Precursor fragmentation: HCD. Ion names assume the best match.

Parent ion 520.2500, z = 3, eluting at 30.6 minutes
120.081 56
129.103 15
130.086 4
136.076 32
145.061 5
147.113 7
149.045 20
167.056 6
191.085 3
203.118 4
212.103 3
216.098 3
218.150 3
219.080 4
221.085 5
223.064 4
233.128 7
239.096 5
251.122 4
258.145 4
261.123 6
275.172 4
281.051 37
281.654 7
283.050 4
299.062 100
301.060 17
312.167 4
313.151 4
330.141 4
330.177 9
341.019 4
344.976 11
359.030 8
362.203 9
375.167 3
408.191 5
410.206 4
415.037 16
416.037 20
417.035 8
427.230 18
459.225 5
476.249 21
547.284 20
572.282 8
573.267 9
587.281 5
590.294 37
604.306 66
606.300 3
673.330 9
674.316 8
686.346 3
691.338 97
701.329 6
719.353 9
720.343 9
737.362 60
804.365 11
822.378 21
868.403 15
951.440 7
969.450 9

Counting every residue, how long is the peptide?
14 residues long.

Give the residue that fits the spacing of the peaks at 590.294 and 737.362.
For a gap of 147.068, the match is phenylalanine (F), with residue mass 147.068.

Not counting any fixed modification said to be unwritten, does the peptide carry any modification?
None to report.

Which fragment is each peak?
y7 (691.34); y6 (604.31); b6 (737.36); F immonium (120.08); b5 (590.29); Y immonium (136.08); y4 (476.25); y8 (822.38); y5 (547.28); b4 (427.23); y1-H2O (129.10); b7 (868.40); y8-H2O (804.37); b5-NH3 (573.27); b6-NH3 (720.34); y9 (969.45); b3 (330.18); b6-H2O (719.35); y7-H2O (673.33); y3 (362.20); y7-NH3 (674.32); b5-H2O (572.28); y9-H2O (951.44); int(PY-CO) (233.13); y1 (147.11); int(PY) (261.12); int(PYF) (408.19); y6-NH3 (587.28); y4-NH3 (459.23); int(SG) (145.06); int(MS) (219.08); int(NSQ) (330.14); b4-NH3 (410.21); y2-NH3 (258.15); y1-NH3 (130.09); b3-NH3 (313.15); b3-H2O (312.17); y2 (275.17); int(SQ) (216.10); int(NP) (212.10); int(NPY) (375.17); int(MS-CO) (191.09)

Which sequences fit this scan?
KSNPYFMSGANSQK
Estimated confidence: secure